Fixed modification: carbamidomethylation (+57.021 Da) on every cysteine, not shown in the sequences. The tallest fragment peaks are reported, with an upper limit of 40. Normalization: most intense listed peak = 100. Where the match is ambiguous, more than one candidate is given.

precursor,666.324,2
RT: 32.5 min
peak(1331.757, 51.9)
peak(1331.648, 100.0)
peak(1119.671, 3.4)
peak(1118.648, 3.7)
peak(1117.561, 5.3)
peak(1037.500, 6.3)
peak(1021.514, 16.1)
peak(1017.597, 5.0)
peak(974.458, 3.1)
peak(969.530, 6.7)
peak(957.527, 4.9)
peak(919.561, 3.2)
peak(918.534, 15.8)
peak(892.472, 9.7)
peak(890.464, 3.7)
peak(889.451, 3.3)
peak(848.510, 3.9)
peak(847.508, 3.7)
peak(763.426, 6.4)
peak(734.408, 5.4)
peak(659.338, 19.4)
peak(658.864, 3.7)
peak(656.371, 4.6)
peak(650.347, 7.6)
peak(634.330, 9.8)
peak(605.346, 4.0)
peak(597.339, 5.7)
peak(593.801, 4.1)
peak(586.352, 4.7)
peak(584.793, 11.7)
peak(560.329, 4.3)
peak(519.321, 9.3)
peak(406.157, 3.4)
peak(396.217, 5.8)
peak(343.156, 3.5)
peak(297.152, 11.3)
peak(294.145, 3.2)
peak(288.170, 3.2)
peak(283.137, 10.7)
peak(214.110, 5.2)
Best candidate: YFEQ[Deamidated]LIDKM[Oxidation]K
How sure: good
PTMs: deamidation on Q4 and oxidation on M9
Formula: C61H94N12O19S
Matched intensity: 43%
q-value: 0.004
Neutral mass: 1330.633 Da
Residues the ladder does not order: I6-K8, M9-K10
Assignments: 294.145 -> y2 +M[Oxidation]K, 650.347 -> y5 +IDK, 763.426 -> y6 +L, 892.472 -> y7 +Q[Deamidated], 1021.514 -> y8 +E, 584.793 -> y9²⁺ +F, 586.352 -> y5-CH4SO, 634.330 -> precursor-CH4SO²⁺, 1331.648 -> precursor

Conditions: Enzyme: trypsin.